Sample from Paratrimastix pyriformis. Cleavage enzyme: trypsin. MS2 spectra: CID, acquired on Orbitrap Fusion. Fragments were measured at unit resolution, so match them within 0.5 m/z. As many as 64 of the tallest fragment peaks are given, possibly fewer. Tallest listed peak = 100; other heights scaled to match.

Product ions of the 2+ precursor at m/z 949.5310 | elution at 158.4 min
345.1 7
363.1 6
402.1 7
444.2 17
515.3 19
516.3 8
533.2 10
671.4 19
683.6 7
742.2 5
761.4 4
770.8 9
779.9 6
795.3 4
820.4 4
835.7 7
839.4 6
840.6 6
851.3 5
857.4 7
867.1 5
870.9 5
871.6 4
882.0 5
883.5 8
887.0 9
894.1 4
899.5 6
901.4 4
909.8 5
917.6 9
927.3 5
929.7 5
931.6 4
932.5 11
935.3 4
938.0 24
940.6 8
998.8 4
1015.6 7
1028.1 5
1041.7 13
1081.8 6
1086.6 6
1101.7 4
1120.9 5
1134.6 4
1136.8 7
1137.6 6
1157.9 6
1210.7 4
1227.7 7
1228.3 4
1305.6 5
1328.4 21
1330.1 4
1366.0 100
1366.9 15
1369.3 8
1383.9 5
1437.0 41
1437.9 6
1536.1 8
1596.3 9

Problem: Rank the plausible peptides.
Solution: M(+15.99)NTVAPNLSALVGVLVGAR (0.99)

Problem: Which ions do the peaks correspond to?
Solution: b3-H2O (345.1); b3 (363.1); y4 (402.1); b4-H2O (444.2); y5 or b5-H2O (515.3); b5 (533.2); y7 (671.4); y14++ (683.6); y8 (770.8); b8-H2O (839.4); b8 (857.4); y9 (883.5); precursor-H2O++ (940.6); b10 (1015.6); y11 (1041.7); y12-H2O (1136.8); b12-NH3 (1210.7); b12 (1227.7); y14 (1366.0); y14 iso1 (1366.9); b14 (1383.9); y15 (1437.0); y15 iso1 (1437.9); y16 (1536.1)

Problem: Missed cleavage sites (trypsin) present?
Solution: Zero.